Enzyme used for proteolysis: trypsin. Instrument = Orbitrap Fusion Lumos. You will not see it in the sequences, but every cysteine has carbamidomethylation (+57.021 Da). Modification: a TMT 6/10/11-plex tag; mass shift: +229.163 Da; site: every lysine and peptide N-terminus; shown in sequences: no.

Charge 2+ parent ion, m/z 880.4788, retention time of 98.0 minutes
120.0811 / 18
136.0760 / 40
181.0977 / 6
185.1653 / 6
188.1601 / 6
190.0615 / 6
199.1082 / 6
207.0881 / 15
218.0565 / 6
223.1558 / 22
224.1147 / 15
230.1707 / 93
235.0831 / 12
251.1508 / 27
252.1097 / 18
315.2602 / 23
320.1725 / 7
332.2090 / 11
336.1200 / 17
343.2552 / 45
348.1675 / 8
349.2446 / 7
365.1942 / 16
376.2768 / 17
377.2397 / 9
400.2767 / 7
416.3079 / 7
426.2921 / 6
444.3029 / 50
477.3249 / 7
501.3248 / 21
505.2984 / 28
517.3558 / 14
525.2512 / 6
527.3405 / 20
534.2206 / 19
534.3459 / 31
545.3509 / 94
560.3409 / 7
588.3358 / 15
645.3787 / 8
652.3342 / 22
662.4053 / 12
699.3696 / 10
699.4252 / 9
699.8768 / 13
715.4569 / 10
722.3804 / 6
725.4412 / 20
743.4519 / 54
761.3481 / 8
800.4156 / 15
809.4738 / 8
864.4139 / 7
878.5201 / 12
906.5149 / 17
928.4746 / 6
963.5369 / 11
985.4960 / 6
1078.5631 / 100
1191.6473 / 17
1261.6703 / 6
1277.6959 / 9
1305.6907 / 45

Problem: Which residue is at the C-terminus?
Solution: Serine (S)

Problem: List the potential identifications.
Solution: LTTPTYGDLNHLVS
Assignment confidence: 99%

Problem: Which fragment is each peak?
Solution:
343.2552  b1+
444.3029  b2+
545.3509  b3+
743.4519  b5+
906.5149  b6+
963.5369  b7+
1078.5631  b8+
1191.6473  b9+
1305.6907  b10+
426.2921  b2-H2O+
527.3405  b3-H2O+
725.4412  b5-H2O+
315.2602  a1+
416.3079  a2+
517.3558  a3+
715.4569  a5+
878.5201  a6+
1277.6959  a10+
181.0977  internal-TP-H2O
199.1082  internal-TP
223.1558  internal-HL-CO
224.1147  internal-NH-CO
251.1508  internal-HL
252.1097  internal-NH
336.1200  internal-YGD
365.1942  internal-LNH
534.2206  internal-PTYGD
136.0760  imm Y
230.1707  whole tag

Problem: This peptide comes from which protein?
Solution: Tubulin beta-4A chain (Tubb4a, Q9D6F9), residues 217 to 230 (shared; other genes: 6).